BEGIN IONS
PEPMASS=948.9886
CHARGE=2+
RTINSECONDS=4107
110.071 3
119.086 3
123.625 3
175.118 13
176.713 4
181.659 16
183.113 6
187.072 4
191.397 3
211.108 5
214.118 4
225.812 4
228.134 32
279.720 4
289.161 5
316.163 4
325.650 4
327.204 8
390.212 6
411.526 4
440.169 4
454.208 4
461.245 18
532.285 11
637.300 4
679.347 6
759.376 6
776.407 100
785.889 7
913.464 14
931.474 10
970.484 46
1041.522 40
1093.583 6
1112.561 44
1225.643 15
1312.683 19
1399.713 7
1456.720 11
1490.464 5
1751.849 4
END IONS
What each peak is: y1 at 175.118 | y3 at 289.161 | y4 at 390.212 | y5 at 461.245 | y6 at 532.285 | y7 at 679.347 | y8 at 776.407 | y9 at 913.464 | y10 at 970.484 | y11 at 1041.522 | y12 at 1112.561 | y13 at 1225.643 | y14 at 1312.683 | y15 at 1399.713 | y16 at 1456.720 | y17^2 at 785.889 | b2 at 228.134 | b3 at 327.204 | y8-17 at 759.376 | b2-17 at 211.108 | internal NV at 214.118 | internal PFA at 316.163 | imm(H) at 110.071
Matches: {"LNVNGSSLAAGHPFAATGGR": "very strong, 99%"}
Modifications: none; Molecular formula: C81H129N27O26; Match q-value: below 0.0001; Source protein: Probable acetyl-CoA acyltransferase FadA2 (3-ketoacyl-CoA thiolase) (Beta-ketothiolase) (fadA2, O86361); Location: 379-398; Neutral mass: 1895.963 Da; Residues the ladder does not order: L1-N2

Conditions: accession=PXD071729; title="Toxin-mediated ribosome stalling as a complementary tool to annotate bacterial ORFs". The sample was taken from Mycobacterium tuberculosis H37Rv. The peptides result from digestion with trypsin. MS instrument: Orbitrap Eclipse.